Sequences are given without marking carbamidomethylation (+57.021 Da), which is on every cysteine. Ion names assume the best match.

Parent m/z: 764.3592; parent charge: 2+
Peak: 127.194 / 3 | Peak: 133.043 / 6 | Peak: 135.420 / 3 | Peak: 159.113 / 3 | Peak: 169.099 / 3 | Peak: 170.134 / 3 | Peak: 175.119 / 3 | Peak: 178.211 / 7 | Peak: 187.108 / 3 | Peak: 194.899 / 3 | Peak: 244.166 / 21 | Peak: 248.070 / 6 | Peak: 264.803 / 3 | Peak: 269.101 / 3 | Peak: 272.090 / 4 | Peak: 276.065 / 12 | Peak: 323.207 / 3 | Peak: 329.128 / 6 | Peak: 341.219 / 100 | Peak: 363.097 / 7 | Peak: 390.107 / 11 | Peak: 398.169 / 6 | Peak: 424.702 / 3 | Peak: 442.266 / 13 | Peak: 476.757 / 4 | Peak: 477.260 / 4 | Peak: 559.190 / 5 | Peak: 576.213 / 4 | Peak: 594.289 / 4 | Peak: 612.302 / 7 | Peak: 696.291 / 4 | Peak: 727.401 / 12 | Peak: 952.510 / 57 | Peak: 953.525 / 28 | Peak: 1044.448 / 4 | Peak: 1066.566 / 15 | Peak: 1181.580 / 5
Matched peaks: 133.043 [immonium C(cam)]; 159.113 [a2]; 169.099 [b2-H2O]; 187.108 [b2]; 244.166 [y2]; 248.070 [SC internal]; 276.065 [CD internal]; 323.207 [y3-H2O]; 329.128 [b3-H2O]; 341.219 [y3]; 363.097 [SCD internal]; 390.107 [CDN internal]; 398.169 [PQGD internal]; 442.266 [y4]; 476.757 [y9²⁺]; 477.260 [y9²⁺ 13C]; 559.190 [b5-NH3]; 576.213 [b5]; 612.302 [PQGDIT internal]; 727.401 [y7]; 952.510 [y9]; 1066.566 [y10]; 1181.580 [y11]
Best match: VSCDNPQGDITPPK [near certain, 99%]
PTMs: only the fixed ones
Chemical formula: C63H102N18O24S
Precursor mass error: +0.2 ppm
Backbone bonds with an ion: 8 of 13
Source protein: Nuclear pore complex protein Nup153 (LOC113506133, A0A7E5WVF1)
Protein's organism: Trichoplusia ni
Order taken from the database: V1-S2, P6-Q7, G8-I10, P13-K14

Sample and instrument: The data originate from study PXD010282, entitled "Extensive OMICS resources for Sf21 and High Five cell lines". The study's record names Spodoptera frugiperda and Trichoplusia ni. Cell pellets lysed by sonication in RapiGest, reduced/alkylated, TCA precipitated, LysC/trypsin digested, HLB desalted, offline high-pH RP fractionation into 10 pooled fractions; nanoLC-MS/MS DDA HCD on Orbitrap Fusion Lumos. Conditions of this sample: strain: High Five; material: cells; extract: tryptic peptides, high pH reversed-phase prefractionated; method: MaxQuant Andromeda peak list, HCD FTMS. Cleaved with trypsin. Fragments with a clear isotope pattern were recalculated as singly charged ions.